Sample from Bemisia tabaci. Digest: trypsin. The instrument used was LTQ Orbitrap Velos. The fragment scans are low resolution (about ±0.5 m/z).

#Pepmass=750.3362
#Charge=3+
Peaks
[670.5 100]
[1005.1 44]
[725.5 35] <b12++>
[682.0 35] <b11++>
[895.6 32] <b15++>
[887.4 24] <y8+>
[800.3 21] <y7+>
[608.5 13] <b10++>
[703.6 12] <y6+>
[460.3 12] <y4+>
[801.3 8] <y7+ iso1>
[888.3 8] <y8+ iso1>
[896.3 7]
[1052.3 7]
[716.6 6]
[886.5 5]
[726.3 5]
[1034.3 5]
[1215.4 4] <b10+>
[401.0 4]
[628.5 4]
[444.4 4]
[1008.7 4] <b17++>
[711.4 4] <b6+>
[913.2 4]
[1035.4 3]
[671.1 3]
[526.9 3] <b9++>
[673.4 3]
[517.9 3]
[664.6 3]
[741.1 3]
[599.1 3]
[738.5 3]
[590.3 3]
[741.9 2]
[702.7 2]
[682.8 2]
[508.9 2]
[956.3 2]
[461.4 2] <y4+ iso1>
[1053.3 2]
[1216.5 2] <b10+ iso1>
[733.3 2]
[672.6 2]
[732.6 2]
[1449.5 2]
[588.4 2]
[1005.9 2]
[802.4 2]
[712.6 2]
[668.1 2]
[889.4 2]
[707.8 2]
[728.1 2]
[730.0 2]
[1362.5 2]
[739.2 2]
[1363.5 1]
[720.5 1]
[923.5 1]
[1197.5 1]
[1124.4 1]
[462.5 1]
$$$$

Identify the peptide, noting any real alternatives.
RPLDDNPDEYFSPDQPESK (0.99)

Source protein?
K Homology domain-containing protein (BEMITA_LOCUS14208, A0A9P0APU7), residues 47 to 65; it is shared, with other genes numbering 1.

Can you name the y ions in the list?
y4, y6, y7 and y8.